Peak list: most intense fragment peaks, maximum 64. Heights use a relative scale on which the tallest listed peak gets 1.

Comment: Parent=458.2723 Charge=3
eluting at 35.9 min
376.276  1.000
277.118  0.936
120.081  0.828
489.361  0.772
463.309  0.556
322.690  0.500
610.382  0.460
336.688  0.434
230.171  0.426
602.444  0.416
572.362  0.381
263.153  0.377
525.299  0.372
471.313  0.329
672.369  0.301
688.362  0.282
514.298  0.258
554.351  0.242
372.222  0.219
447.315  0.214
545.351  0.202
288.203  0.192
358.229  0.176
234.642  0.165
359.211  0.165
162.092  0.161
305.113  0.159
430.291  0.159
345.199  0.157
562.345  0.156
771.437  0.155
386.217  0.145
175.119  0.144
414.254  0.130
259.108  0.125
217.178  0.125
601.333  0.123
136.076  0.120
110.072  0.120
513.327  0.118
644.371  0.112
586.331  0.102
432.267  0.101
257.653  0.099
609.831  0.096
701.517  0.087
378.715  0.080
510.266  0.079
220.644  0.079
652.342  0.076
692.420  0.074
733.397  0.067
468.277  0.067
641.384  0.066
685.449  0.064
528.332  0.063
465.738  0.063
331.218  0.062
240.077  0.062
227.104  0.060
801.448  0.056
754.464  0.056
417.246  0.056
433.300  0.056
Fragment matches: 175.119 (y1+) | 230.171 (tag ion) | 257.653 (y4++) | 288.203 (y2+) | 358.229 (b2+) | 417.246 (y3+) | 471.313 (b3+) | 514.298 (y4+) | 554.351 (b4-H2O+) | 572.362 (b4+) | 601.333 (y5+) | 685.449 (b5+) | 688.362 (y6+) | 754.464 (b6-H2O+) | 801.448 (y7+)
Proposed peptide: (+229.16)-GALTLSSPEIR
Confidence: 99%
Modified residues: a TMT 6/10/11-plex tag on the N-terminus | Molecular formula: C57[13C]4H106N15[15N]O19 | Precursor mass error: +1.9 ppm | Cleavages seen: 9 of 10 | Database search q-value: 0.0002 | Protein match: DIS3 homolog, exosome endoribonuclease and 3'-5' exoribonuclease (Dis3, F7EPZ4) | Taxon: Rattus norvegicus | Precursor neutral mass: 1371.795 Da
Another precursor seems to contribute: (+229.16)-THGFVILK(+229.16), charge 3, m/z 458.30; its peaks: 376.276 (y1+) | 468.277 (b2+) | 489.361 (y2+) | 525.299 (b3+) | 602.444 (y3+) | 672.369 (b4+) | 701.517 (y4+) | 771.437 (b5+)

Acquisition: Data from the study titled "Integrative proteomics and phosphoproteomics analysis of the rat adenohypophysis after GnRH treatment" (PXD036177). Organism(s): Rattus norvegicus. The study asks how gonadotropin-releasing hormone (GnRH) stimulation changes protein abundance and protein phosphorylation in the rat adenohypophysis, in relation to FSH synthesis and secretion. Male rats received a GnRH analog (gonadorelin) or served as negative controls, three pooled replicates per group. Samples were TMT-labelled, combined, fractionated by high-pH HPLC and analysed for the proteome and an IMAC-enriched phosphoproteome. Experimental condition: material: adenohypophysis; multiplexed conditions: negative control and GnRH (gonadorelin) treated. The digest was prepared with trypsin. The measurements used Q Exactive HF as the mass spectrometer and HCD for fragmentation.